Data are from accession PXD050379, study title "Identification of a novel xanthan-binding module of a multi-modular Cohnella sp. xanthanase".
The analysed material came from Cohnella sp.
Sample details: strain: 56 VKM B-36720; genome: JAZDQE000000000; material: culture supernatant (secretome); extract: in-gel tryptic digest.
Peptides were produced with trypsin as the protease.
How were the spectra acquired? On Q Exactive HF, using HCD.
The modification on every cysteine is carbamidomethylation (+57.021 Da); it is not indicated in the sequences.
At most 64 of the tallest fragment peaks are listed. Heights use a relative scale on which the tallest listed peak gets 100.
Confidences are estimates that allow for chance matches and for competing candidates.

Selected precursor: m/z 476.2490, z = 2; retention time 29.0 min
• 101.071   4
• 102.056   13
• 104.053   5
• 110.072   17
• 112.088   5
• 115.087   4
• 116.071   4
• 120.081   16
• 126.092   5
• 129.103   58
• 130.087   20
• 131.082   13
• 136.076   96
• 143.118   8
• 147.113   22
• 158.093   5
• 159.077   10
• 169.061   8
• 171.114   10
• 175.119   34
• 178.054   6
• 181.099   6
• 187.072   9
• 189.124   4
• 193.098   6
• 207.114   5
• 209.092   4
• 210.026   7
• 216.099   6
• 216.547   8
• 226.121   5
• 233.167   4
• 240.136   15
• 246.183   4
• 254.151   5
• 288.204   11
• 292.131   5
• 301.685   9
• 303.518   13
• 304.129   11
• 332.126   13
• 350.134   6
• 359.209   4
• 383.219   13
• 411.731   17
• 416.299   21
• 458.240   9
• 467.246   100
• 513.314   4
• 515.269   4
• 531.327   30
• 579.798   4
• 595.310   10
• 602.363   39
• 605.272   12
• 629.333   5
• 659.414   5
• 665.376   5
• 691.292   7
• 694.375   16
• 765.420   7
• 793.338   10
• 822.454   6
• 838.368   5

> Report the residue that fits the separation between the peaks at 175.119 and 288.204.
That is a gap of 113.085, so it matches leucine or isoleucine (L/I) (residue mass 113.084).

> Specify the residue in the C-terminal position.
R (arginine).

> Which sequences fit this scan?
EGYADKLR (99%)

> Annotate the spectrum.
- 102.056: a1
- 112.088: imm. R-NH3
- 136.076: imm. Y
- 158.093: y1-NH3
- 159.077: a2
- 169.061: b2-H2O
- 175.119: y1
- 187.072: b2
- 288.204: y2
- 292.131: GYA internal
- 301.685: y5^2
- 332.126: b3-H2O
- 350.134: b3
- 383.219: y6^2
- 411.731: y7^2
- 416.299: y3
- 467.246: parent-H2O^2
- 513.314: y4-H2O
- 531.327: y4
- 602.363: y5
- 765.420: y6
- 822.454: y7

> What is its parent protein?
Bifunctional protein GlmU (glmU, A0ABT6TUH7, Cohnella hashimotonis), residues 446 to 453.